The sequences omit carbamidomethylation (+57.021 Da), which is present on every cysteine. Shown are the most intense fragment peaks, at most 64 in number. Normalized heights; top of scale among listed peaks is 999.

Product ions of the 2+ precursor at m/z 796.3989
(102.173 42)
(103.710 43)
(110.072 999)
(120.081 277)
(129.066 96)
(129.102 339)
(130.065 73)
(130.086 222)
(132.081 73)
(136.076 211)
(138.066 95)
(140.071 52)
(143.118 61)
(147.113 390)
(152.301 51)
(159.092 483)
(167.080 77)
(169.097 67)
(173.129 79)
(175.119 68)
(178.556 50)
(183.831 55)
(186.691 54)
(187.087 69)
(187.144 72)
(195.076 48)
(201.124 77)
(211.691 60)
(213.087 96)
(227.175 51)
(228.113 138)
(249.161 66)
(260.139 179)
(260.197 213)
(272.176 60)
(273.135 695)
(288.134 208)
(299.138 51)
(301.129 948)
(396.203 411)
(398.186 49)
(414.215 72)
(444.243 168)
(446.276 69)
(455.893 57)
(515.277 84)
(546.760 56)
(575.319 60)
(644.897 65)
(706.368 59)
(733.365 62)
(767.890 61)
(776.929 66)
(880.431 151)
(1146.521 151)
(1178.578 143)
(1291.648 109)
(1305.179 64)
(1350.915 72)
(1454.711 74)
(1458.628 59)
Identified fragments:
110.072,H immonium
129.102,y1-18
130.086,y1-17
136.076,Y immonium
147.113,y1
159.092,W immonium
260.197,y2
273.135,a2
301.129,b2
396.203,b3-18
414.215,b3
444.243,int(LTQT)
446.276,y3
575.319,y4
1146.521,b9
1178.578,y9
Matches:
1. HYLTQTCIEWLK - 99%
Formula: C73H110N18O20S
Bond coverage: 6 of 11
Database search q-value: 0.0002
Order not shown by the fragments: H1-Y2, T4-I8

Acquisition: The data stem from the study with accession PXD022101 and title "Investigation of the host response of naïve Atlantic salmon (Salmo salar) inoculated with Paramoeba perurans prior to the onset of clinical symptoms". The material is from Salmo salar. Experimental condition: material: blood serum. Protein cleavage by trypsin. Instrument and fragmentation method: Q Exactive, HCD.